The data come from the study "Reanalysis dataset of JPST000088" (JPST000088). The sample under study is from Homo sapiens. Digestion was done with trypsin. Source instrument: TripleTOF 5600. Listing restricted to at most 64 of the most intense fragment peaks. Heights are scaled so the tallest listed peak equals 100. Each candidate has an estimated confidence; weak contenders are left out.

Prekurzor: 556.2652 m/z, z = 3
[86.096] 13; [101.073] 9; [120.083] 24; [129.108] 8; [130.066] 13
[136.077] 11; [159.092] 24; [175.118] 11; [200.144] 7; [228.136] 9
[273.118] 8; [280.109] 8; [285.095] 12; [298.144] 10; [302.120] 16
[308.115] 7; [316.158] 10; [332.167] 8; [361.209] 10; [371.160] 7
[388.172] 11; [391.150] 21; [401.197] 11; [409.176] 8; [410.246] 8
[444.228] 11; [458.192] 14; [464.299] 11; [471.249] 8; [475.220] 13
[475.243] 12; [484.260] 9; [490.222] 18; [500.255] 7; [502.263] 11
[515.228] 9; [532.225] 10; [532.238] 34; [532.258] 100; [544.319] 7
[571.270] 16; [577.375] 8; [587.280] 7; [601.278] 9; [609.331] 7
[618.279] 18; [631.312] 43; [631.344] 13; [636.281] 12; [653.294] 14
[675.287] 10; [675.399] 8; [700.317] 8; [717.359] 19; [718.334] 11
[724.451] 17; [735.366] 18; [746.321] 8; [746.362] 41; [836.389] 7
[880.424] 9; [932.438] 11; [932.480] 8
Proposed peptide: NIC(cam)FTVWDVGGQDR (prob. 99%)
Mods: carbamidomethylation on C3
Monoisotopic mass: 1665.7569 Da
Backbone bonds with an ion: 8 of 13
Taxon: Homo sapiens
Observed mass: 1665.774 Da
Fragment matches:
immonium L/I: 86.096
immonium F: 120.083
immonium W: 159.092
y1+: 175.118
b2+: 228.136
y2-NH3+: 273.118
y6++: 316.158
b3+: 388.172
y4-NH3+: 458.192
y4+: 475.220
y5-NH3+: 515.228
y5+: 532.238
b5-H2O+: 618.279
y6+: 631.312
b5+: 636.281
b6-NH3+: 718.334
y8+: 932.438